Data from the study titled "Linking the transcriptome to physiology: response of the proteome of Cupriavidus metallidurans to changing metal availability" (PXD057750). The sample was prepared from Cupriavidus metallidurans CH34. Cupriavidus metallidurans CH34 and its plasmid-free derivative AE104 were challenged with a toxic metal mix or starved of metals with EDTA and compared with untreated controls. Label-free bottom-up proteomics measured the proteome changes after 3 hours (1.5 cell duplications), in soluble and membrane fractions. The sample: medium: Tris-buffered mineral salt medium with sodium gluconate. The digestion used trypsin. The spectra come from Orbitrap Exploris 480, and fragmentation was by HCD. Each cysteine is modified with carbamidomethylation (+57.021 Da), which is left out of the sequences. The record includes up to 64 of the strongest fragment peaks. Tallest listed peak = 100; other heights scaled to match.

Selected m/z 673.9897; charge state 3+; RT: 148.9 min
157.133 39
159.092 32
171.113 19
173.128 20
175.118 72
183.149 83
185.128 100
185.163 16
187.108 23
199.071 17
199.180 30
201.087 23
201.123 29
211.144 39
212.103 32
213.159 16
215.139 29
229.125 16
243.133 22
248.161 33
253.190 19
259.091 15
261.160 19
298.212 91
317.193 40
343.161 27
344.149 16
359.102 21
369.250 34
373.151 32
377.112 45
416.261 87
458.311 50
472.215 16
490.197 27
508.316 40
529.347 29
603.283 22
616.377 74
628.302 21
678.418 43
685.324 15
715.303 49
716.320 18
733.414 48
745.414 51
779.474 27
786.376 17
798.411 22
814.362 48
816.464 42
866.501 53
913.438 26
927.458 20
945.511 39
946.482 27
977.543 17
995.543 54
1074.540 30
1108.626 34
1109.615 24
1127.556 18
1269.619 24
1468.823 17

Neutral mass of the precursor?
2018.947 Da, the result of (m/z minus 1.00728) times 3.

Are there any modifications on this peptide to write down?
Yes, this peptide has deamidation on Q3.

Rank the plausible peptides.
CSQ[Deamidated]ILEDVEEAESIVAAR
Est. probability: 98%

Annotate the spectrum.
ion	m/z
y(1)	175.118
y(3)	317.193
b(3)-H2O	359.102
b(3)	377.112
y(4)	416.261
b(4)	490.197
y(5)	529.347
b(5)	603.283
y(6)	616.377
b(6)-NH3	715.303
y(7)	745.414
y(8)	816.464
y(9)	945.511
y(10)	1074.540